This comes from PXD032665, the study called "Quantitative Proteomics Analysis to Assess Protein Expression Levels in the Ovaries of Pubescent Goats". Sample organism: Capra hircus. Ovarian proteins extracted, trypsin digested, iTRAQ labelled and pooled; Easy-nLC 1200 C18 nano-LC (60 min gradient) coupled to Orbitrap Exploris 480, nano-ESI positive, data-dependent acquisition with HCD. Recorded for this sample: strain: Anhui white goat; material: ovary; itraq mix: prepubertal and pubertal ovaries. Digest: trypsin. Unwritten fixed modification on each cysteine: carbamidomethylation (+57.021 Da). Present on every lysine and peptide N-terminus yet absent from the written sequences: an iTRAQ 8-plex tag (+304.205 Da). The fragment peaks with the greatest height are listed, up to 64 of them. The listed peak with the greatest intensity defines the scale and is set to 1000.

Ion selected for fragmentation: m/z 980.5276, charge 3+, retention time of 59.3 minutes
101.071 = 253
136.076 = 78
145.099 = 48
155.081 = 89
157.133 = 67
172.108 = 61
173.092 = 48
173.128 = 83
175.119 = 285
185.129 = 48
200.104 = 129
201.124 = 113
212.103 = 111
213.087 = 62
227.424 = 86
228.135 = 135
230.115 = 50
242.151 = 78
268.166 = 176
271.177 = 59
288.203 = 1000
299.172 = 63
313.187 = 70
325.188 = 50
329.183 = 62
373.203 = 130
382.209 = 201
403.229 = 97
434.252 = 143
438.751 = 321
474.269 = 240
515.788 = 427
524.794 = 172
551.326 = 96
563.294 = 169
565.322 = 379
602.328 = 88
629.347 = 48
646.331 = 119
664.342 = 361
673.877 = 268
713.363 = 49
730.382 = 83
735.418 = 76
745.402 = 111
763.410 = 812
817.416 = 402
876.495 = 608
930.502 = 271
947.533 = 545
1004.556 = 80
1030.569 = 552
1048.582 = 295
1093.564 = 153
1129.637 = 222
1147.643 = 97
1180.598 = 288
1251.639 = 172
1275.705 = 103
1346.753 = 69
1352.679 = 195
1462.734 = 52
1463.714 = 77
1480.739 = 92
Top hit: EETVLATVQALQTASYLSQQADLR
Confidence in the match: 99%
Modified residues: only the fixed ones | Molecular formula: C120[13C]7H211N34[15N]O44 | Matched intensity: 79% | Residues whose order the peaks leave open: none
Peak identities: 101.071 (immonium Q), 136.076 (immonium Y), 155.081 (internal-AT-H2O), 157.133 (internal-LA-CO), 172.108 (internal-QA-CO), 173.092 (internal-AT), 173.128 (internal-TV-CO), 175.119 (y1), 185.129 (internal-LA), 200.104 (internal-QA), 201.124 (internal-TV), 212.103 (internal-QT-H2O), 228.135 (internal-VQ), 230.115 (internal-QT), 242.151 (internal-LQ), 271.177 (y2-NH3), 288.203 (y2), 299.172 (internal-VQA), 313.187 (internal-QAL), 329.183 (internal-TVQ), 403.229 (y3), 434.252 (b1), 474.269 (y4), 563.294 (b2), 602.328 (y5), 646.331 (b3-H2O), 664.342 (b3), 713.363 (y6-NH3), 730.382 (y6), 735.418 (a4), 745.402 (b4-H2O), 763.410 (b4), 817.416 (y7), 876.495 (b5), 930.502 (y8), 947.533 (b6), 1030.569 (b7-H2O), 1048.582 (b7), 1093.564 (y9), 1129.637 (b8-H2O), 1147.643 (b8), 1180.598 (y10), 1251.639 (y11), 1275.705 (b9), 1346.753 (b10), 1352.679 (y12), 1462.734 (y13-H2O), 1463.714 (y13-NH3), 1480.739 (y13)